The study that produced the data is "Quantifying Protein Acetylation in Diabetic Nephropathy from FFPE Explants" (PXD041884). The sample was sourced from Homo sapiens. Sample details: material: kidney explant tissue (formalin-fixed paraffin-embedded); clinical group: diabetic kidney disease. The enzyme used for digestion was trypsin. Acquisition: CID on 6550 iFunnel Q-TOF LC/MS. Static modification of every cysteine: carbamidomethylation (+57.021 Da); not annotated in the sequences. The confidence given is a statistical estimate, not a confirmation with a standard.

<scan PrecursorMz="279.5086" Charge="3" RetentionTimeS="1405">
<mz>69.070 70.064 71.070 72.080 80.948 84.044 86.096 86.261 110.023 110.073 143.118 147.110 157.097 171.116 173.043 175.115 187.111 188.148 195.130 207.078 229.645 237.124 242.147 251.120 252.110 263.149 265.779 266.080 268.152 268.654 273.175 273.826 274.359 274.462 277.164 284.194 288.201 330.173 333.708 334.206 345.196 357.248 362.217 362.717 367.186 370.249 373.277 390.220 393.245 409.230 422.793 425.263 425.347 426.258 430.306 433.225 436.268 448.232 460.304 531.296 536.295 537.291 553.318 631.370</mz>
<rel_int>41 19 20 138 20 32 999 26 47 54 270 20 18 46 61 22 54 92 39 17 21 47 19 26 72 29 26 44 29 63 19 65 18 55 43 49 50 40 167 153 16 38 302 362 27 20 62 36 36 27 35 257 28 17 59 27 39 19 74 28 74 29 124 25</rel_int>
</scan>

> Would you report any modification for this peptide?
No modifications to list.

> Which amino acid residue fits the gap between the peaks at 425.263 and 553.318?
Gap: 128.055 | Match: glutamine (Q) | Residue mass: 128.059

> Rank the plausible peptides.
LGLQHLR, confident, 98%

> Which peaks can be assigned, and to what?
[(288.201, "y_2"), (425.263, "y_3"), (553.318, "y_4"), (277.164, "y_4(2+)"), (333.708, "y_5(2+)"), (362.217, "y_6(2+)"), (284.194, "b_3"), (536.295, "y_4-NH3"), (268.654, "y_4-NH3(2+)"), (531.296, "b_5-H2O"), (143.118, "a_2"), (84.044, "Imm-Q-NH3"), (86.096, "Imm-L/I"), (110.073, "Imm-H")]